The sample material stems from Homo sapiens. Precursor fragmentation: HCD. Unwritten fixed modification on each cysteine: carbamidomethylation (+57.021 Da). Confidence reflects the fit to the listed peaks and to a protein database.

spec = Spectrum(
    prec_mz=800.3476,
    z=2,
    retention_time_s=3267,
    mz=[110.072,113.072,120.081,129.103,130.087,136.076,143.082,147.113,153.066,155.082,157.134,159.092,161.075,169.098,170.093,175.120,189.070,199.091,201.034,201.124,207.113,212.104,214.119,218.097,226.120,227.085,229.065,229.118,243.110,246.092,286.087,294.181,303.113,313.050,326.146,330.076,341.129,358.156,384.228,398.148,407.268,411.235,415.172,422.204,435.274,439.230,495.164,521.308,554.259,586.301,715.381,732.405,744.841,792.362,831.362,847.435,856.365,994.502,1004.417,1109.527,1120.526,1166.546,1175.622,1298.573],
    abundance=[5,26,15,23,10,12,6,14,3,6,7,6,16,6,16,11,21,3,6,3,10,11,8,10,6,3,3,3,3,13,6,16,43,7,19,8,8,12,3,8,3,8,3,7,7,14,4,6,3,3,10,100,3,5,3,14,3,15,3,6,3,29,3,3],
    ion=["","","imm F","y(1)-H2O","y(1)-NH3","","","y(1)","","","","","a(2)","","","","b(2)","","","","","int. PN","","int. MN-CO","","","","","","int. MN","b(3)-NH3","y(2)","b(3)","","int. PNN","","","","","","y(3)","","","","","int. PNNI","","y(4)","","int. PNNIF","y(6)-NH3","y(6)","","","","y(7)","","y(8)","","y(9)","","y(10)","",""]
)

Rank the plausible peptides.
1. GMNMGDFDPNNIFK - 99%

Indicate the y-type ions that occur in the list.
y1, y2, y3, y4, y6, y7, y8, y9 and y10.

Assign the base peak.
The annotation at m/z 732.405 is y(6), which stands for the last 6 residues (PNNIFK), charge 1+.

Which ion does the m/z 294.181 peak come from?
The m/z 294.181 peak is y(2), meaning the last 2 residues (FK), charge 1+.